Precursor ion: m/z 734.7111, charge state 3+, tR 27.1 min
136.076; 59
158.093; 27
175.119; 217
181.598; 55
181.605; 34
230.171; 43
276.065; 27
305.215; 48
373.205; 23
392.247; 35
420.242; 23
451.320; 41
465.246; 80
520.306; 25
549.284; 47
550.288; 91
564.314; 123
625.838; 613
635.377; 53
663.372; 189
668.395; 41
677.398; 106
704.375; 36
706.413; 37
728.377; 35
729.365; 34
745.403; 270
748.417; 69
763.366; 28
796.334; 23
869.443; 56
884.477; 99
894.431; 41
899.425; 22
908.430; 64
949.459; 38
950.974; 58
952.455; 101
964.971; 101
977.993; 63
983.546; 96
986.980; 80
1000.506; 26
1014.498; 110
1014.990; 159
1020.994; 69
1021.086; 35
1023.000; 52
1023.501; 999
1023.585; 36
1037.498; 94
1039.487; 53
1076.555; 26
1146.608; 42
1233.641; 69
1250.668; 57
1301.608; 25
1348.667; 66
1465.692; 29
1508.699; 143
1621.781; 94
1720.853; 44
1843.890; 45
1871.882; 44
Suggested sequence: [+304.2071]-C[+57.0215]VIC[+57.0215]DSYVRPC[+57.0215]TLVR
Conf.: firm
Modifications: a TMTpro tag on the N-terminus, carbamidomethylation on C1, carbamidomethylation on C4 and carbamidomethylation on C11
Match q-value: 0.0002
Measured neutral mass: 2201.111 Da
Order not fixed by the main ion series: C4-D5, Y7-R9, P10-T12
Peak labels:
* 175.119 = y1 +R
* 745.403 = y6
* 373.205 = y6 2+
* 1250.668 = y10
* 625.838 = y10 2+
* 763.366 = y12 2+ +C[+57.0215]D
* 869.443 = y14 2+ +VI
* 465.246 = b1 +[+304.2071]-C[+57.0215]
* 564.314 = b2 +V
* 677.398 = b3 +I
* 952.455 = b5 +C[+57.0215]D
* 1039.487 = b6 +S
* 729.365 = b9 2+ +YVR
* 908.430 = b12 2+ +PC[+57.0215]T
* 964.971 = b13 2+ +L
* 1014.498 = b14 2+ +V
* 158.093 = y1-NH3
* 728.377 = y6-NH3
* 884.477 = y7-NH3
* 983.546 = y8-NH3
* 1146.608 = y9-NH3
* 1233.641 = y10-NH3
* 1348.667 = y11-NH3
* 1508.699 = y12-NH3
* 1621.781 = y13-NH3
* 1720.853 = y14-NH3
* 899.425 = b12-H2O 2+
* 276.065 = internal C[+57.0215]D
* 136.076 = imm Y
* 305.215 = tag ion

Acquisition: The origin of the sample is Mus musculus. Experimental condition: multiplex: pooled TMTpro-16plex channels of mixed experimental conditions. Protease: trypsin. Precursors were fragmented using HCD; instrument: Orbitrap Eclipse.